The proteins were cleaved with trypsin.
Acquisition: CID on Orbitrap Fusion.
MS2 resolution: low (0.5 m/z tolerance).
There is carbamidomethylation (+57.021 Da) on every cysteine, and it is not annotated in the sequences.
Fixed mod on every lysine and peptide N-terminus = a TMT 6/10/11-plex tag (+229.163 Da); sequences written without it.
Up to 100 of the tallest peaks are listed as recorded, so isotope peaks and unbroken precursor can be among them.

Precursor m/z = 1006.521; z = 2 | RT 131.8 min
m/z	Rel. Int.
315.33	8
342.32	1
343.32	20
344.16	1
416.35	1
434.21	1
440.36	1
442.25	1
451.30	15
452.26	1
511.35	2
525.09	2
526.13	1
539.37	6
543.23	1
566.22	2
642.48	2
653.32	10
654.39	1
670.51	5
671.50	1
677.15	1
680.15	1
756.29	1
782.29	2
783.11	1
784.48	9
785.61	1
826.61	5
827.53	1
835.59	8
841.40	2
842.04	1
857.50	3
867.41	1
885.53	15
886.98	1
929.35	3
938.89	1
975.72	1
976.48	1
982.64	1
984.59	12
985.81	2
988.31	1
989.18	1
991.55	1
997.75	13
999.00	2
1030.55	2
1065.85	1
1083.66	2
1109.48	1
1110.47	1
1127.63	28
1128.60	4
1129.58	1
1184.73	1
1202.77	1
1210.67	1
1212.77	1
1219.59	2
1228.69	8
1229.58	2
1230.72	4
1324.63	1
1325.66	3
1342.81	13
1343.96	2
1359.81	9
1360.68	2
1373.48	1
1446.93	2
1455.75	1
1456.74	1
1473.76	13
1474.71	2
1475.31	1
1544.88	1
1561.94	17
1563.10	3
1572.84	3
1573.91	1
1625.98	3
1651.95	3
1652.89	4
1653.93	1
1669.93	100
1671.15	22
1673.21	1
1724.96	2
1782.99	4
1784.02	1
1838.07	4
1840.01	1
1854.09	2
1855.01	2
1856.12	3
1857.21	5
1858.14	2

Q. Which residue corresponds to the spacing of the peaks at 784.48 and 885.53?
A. The separation is 101.05, consistent with threonine (T) at residue mass 101.05.

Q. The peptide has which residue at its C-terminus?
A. R, that is, arginine.

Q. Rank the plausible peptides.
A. LPVMNTPTFESDYLR 0.99

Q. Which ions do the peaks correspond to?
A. 315.33 a1, 343.32 b1, 451.30 y3, 452.26 y3 isotope, 511.35 a3, 539.37 b3, 653.32 y5, 654.39 y5 isotope, 670.51 b4, 671.50 b4 isotope, 782.29 y6, 783.11 y6 isotope, 784.48 b5, 785.61 b5 isotope, 826.61 y14-H2O 2+, 835.59 y14 2+, 857.50 a6, 885.53 b6, 929.35 y7, 997.75 prec-H2O 2+, 1083.66 b8, 1127.63 y9, 1128.60 y9 isotope, 1228.69 y10, 1229.58 y10 isotope, 1230.72 b9, 1325.66 y11-NH3, 1342.81 y11 or b10-NH3, 1359.81 b10, 1360.68 b10 isotope, 1446.93 b11, 1473.76 y12, 1474.71 y12 isotope, 1561.94 b12, 1563.10 b12 isotope, 1572.84 y13, 1573.91 y13 isotope, 1651.95 y14-H2O, 1652.89 y14-NH3, 1653.93 y14-NH3 isotope, 1669.93 y14, 1838.07 b14

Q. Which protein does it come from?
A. COP9 signalosome complex subunit 6 (PAPYR_9904, A0ABQ8U741), residues 230 to 244.

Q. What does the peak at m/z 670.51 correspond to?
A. That's b4 at m/z 670.51, in other words the first 4 residues (LPVM), charge 1+.